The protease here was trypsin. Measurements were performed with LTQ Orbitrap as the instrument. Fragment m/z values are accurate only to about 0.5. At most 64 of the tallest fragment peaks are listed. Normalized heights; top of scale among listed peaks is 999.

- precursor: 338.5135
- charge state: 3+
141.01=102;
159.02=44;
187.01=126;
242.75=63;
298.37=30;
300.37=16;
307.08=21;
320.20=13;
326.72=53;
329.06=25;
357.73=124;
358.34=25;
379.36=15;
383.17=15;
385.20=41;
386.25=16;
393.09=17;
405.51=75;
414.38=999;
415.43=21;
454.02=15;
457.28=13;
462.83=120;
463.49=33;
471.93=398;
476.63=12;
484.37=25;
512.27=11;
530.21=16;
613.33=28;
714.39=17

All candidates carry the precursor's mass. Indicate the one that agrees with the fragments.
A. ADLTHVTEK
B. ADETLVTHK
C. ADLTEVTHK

Answer: C
Matched ions (b and y): 9 for A, 7 for B and 12 for C.

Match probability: 99%
Labelled peaks:
159.02	a2
187.01	b2
242.75	y4^2
307.08	y5^2
357.73	y6^2
385.20	y3
414.38	y7^2
462.83	y8-H2O^2
471.93	y8^2
484.37	y4
530.21	b5
613.33	y5
714.39	y6